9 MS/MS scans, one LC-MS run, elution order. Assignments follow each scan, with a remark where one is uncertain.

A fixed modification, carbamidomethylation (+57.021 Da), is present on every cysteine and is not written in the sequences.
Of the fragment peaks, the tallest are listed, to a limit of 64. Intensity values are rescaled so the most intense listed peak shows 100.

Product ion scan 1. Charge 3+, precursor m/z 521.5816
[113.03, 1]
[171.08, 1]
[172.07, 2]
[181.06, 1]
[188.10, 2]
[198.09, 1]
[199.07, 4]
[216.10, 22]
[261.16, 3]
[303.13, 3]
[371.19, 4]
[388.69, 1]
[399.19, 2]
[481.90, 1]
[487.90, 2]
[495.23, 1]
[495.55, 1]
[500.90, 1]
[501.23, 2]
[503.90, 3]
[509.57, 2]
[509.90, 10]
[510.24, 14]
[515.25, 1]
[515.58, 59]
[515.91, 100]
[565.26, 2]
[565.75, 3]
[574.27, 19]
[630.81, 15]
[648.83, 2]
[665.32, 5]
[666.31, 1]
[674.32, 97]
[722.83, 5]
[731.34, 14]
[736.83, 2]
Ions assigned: a2 at 188.10, b2-H2O at 198.09, b2-NH3 at 199.07, b2 at 216.10, y2 at 261.16, b3 at 303.13, y6++ at 388.69, b4-NH3 at 399.19, y12+++ at 487.90, y4-H2O at 501.23, y8++ at 510.24, precursor-H2O+++ at 515.58, precursor-NH3+++ at 515.91, y9-H2O++ at 565.26, y9-NH3++ at 565.75, y9++ at 574.27, y10++ at 630.81, y11-H2O++ at 665.32, y11++ at 674.32, y12-NH3++ at 722.83, y12++ at 731.34
Suggested sequence: TNSLQNEEKEENK [99%]

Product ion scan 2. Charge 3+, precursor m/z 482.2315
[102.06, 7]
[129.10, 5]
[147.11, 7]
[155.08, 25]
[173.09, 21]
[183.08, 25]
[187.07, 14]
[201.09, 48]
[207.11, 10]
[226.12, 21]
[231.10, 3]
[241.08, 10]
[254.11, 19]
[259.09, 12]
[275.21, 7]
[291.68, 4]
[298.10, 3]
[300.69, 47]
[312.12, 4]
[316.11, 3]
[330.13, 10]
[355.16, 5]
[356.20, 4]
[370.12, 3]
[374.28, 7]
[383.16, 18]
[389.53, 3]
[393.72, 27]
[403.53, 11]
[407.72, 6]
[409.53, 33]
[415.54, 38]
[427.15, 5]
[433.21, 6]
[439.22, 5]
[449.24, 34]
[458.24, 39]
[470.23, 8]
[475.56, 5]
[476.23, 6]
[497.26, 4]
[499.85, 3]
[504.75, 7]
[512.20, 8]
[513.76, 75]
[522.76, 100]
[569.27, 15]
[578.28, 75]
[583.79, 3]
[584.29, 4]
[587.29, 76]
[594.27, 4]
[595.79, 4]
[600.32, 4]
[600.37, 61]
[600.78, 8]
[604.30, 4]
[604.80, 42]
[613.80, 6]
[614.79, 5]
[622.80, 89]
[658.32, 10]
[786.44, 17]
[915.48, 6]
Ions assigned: a1 at 102.06, y1-H2O at 129.10, y1 at 147.11, a2 at 173.09, b2-H2O at 183.08, internal-EG at 187.07, b2 at 201.09, internal-EE-CO at 231.10, internal-EE-H2O at 241.08, b3-H2O at 254.11, internal-EE at 259.09, y2 at 275.21, y5-H2O++ at 291.68, internal-EEG-H2O at 298.10, y5++ at 300.69, internal-AEE-H2O at 312.12, internal-EEG at 316.11, internal-AEE at 330.13, y6-H2O++ at 356.20, y3 at 374.28, b4-H2O at 383.16, y7++ at 393.72, y11+++ at 415.54, y12+++ at 439.22, y8-H2O++ at 449.24, y8++ at 458.24, precursor-H2O+++ at 476.23, b5-H2O at 512.20, y9-H2O++ at 513.76, y9++ at 522.76, y10-H2O++ at 578.28, y10++ at 587.29, y5 at 600.37, y11-H2O++ at 613.80, y11++ at 622.80, y12++ at 658.32, y7 at 786.44, y8 at 915.48
Suggested sequence: EAAEEEGEPEVKK [99%]

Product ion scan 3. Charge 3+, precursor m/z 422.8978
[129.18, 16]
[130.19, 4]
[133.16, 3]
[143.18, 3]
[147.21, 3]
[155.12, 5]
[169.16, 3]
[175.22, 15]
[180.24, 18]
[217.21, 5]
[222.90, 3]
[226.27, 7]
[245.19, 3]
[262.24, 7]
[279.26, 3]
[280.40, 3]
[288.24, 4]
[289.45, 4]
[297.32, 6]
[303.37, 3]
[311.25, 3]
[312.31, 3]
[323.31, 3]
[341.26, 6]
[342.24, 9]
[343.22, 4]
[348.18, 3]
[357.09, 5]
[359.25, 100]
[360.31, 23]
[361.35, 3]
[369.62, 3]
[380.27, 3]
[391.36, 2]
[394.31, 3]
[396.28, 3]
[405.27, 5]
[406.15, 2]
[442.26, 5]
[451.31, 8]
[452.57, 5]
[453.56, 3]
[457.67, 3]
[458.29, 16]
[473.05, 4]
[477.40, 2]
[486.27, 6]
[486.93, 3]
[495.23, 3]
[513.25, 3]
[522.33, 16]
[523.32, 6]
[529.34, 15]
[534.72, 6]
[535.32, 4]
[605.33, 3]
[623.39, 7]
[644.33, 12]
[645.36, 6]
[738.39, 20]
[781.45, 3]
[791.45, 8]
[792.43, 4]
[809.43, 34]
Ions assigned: y6 at 644.33, b8 at 738.39
Suggested sequence: KPAPGATDAVPSR [60%]

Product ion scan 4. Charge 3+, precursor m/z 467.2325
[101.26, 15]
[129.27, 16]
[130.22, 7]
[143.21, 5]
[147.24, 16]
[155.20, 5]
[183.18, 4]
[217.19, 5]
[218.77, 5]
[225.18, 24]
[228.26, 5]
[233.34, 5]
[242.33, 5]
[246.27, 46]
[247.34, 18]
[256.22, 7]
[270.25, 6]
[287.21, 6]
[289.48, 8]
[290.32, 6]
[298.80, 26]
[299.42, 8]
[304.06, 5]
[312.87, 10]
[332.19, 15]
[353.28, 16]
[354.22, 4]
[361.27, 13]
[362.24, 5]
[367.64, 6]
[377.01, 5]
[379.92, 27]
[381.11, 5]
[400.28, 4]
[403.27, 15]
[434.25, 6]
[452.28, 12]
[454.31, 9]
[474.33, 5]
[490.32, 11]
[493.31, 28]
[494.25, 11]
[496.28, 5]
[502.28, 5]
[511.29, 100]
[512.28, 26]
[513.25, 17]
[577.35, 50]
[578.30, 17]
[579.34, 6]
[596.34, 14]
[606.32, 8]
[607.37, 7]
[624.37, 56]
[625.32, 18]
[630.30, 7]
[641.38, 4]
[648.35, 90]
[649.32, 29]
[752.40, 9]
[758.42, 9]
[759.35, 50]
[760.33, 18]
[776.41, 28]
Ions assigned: y6-H2O at 630.30, y7-NH3 at 759.35
Suggested sequence: SHQTGIQASEDVK [60%]

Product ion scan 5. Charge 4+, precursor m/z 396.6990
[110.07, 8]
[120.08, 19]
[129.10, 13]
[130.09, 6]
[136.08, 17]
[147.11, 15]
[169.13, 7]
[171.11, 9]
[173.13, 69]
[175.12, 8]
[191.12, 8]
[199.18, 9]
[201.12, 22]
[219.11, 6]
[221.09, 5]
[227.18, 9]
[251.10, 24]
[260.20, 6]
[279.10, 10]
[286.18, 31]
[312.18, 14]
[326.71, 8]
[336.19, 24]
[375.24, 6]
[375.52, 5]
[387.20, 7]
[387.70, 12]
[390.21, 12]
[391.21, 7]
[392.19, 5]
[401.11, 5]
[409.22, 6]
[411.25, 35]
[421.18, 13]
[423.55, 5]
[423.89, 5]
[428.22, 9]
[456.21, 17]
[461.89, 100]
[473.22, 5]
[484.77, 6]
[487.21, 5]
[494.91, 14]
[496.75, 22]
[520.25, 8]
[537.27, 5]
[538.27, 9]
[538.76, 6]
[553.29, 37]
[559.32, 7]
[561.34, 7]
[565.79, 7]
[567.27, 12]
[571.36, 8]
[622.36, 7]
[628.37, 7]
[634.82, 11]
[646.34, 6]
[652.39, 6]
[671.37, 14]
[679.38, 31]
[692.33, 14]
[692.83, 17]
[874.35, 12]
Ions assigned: Imm-H at 110.07, Imm-Y at 136.08, a2 at 173.13, y1 at 175.12, b2 at 201.12, internal-DY-CO at 251.10, internal-DY at 279.10, y2 at 312.18, precursor-H2O++++ at 392.19, y3 at 411.25, y10+++ at 423.55, y10+++ iso1 at 423.89, y11+++ at 461.89, y12+++ at 494.91, y8++ at 496.75, y9++ at 553.29, y10++ at 634.82, y11++ at 692.33, y11++ iso1 at 692.83
Suggested sequence: TVDYLHCQGVVHR [99%]

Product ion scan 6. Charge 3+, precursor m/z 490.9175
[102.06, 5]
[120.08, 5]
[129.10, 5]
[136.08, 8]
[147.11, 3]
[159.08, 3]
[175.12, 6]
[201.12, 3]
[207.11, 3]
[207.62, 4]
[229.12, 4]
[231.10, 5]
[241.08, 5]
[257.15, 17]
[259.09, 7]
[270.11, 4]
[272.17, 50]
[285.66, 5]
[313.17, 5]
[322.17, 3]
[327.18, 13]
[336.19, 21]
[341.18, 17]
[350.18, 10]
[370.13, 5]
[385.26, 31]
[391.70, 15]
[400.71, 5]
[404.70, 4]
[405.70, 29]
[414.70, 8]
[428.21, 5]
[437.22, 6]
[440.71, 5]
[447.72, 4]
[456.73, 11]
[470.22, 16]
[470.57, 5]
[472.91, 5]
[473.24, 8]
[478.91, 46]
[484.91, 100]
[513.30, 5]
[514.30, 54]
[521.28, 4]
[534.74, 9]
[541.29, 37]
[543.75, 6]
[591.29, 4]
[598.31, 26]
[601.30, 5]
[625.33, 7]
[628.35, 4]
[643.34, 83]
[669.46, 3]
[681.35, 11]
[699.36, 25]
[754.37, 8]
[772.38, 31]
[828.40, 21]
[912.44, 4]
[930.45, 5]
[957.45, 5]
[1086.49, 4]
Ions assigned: Imm-E at 102.06, internal-GT at 159.08, y1 at 175.12, internal-TE at 231.10, internal-EE-H2O at 241.08, internal-EE at 259.09, y2 at 272.17, y5-H2O++ at 313.17, y5++ at 322.17, b7-H2O++ at 341.18, b7++ at 350.18, y3 at 385.26, b8-H2O++ at 405.70, b8++ at 414.70, y7-H2O++ at 428.21, y7++ at 437.22, y8-H2O++ at 456.73, b9-H2O++ at 470.22, precursor-H2O+++ at 484.91, a5 at 513.30, y4 at 514.30, b10-H2O++ at 534.74, b5 at 541.29, b10++ at 543.75, b11-H2O++ at 591.29, b6 at 598.31, y5-H2O at 625.33, y5 at 643.34, b7-H2O at 681.35, b7 at 699.36, y6-H2O at 754.37, y6 at 772.38, b8 at 828.40, y8-H2O at 912.44, y8 at 930.45, b9 at 957.45, b10 at 1086.49
Suggested sequence: MRGPVGTEEELPR [99%]

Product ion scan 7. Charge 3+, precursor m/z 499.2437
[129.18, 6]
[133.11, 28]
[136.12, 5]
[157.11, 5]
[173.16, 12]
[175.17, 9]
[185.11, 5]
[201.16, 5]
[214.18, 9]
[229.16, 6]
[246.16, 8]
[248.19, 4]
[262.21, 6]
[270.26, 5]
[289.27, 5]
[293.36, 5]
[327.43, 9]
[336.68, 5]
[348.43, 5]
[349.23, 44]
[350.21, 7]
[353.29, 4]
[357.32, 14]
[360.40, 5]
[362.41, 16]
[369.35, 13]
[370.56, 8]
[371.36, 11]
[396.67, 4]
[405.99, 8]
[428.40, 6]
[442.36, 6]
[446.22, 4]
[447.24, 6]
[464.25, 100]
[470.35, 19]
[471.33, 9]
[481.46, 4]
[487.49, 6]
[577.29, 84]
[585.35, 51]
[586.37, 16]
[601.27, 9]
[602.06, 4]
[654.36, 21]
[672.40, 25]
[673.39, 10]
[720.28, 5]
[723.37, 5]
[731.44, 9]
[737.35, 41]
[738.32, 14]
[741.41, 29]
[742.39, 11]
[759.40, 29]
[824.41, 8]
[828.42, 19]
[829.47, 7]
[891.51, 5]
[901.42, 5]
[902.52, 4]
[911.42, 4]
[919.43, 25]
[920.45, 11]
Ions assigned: b6++ at 336.68, y5 at 577.29, b6-H2O at 654.36, y6-NH3 at 720.28, b7 at 759.40, b8-H2O at 901.42, b8 at 919.43
Suggested sequence: RLSLDSSCLDSSR [90%]

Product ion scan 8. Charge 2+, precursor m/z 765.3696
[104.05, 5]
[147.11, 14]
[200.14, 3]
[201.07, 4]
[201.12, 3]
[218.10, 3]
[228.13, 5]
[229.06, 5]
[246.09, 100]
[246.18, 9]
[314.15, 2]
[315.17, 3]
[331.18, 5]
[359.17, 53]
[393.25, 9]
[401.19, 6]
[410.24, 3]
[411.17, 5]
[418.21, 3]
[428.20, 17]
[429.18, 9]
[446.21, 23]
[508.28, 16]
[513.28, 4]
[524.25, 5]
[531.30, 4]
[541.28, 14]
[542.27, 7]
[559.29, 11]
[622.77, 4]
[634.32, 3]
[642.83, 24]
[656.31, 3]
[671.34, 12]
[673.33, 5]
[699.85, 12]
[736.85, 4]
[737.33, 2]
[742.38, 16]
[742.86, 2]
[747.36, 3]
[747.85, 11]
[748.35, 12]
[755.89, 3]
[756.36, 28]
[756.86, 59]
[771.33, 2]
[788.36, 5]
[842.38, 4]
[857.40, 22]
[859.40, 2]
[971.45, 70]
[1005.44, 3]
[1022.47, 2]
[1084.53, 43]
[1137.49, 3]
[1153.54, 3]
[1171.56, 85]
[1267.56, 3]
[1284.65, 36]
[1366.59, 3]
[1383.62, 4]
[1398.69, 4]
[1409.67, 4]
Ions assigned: Imm-M at 104.05, y1 at 147.11, internal-NL-CO at 200.14, internal-LS at 201.12, a2 at 218.10, internal-NL at 228.13, b2-NH3 at 229.06, b2 at 246.09, y2 at 246.18, internal-NLS at 315.17, a3 at 331.18, b3 at 359.17, y3 at 393.25, a4 at 418.21, b4-H2O at 428.20, b4-NH3 at 429.18, b4 at 446.21, y4 at 508.28, a5 at 531.30, b5-H2O at 541.28, b5 at 559.29, y11++ at 642.83, b6-NH3 at 656.31, y5 at 671.34, b6 at 673.33, y12++ at 699.85, y6 at 742.38, precursor-H2O++ at 756.36, precursor-NH3++ at 756.86, b7 at 788.36, b8-NH3 at 842.38, y7 at 857.40, b8 at 859.40, y8 at 971.45, b9-NH3 at 1005.44, b9 at 1022.47, y9 at 1084.53, b10 at 1137.49, y10-H2O at 1153.54, y10 at 1171.56, y11 at 1284.65, b12-NH3 at 1366.59, b12 at 1383.62, y12 at 1398.69
Suggested sequence: MNLSLNDAYDFVK [99%]

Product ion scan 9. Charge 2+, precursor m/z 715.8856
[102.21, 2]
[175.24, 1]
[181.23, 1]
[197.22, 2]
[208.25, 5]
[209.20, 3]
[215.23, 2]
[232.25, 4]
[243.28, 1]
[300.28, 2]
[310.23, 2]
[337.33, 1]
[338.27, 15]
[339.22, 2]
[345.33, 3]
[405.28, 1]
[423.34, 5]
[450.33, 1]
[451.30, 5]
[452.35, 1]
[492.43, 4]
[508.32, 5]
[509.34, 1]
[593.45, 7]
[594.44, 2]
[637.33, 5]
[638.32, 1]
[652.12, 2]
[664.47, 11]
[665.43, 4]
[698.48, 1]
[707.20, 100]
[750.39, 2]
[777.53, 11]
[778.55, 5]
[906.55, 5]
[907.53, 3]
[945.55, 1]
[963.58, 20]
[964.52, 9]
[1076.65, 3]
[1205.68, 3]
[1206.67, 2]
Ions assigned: no assignments
Suggested sequence: QPELGELATFLGR [60%]

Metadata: Experimental condition: run type: standard. How were the ions fragmented? By HCD. Sample: chemically synthesised peptides.